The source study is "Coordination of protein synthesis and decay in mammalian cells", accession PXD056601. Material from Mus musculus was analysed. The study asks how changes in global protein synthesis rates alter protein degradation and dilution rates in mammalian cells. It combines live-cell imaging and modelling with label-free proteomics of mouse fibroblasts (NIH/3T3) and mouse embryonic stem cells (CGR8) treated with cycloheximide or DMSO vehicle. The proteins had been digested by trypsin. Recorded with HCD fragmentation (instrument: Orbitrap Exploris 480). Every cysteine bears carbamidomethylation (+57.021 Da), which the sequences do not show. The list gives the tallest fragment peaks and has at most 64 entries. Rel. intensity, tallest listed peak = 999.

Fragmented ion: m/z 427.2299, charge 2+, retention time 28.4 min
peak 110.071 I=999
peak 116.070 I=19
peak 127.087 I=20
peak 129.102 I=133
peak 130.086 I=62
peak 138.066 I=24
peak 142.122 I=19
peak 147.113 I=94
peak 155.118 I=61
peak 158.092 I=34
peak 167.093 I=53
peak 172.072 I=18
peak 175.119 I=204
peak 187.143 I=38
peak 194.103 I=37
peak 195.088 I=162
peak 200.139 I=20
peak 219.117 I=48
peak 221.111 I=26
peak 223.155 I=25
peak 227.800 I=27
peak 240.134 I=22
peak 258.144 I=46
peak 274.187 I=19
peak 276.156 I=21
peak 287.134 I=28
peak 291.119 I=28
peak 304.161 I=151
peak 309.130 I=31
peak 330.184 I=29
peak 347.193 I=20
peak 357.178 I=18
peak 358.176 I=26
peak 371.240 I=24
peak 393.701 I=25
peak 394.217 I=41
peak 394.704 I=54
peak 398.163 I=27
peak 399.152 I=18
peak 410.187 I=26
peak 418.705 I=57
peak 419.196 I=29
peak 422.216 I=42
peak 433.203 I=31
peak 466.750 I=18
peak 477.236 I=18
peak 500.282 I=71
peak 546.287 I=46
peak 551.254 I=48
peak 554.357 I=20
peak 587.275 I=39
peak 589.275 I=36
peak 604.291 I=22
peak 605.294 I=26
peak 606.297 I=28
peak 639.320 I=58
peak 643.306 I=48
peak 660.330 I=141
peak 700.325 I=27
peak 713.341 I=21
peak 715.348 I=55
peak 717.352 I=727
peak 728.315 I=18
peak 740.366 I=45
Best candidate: LTGPSHNK
P(correct): 70%
Observed mass: 852.445 Da
Fragment annotation:
147.113	y1
639.320	y6
740.366	y7
129.102	y1-H2O
130.086	y1-NH3
187.143	a2
110.071	immonium H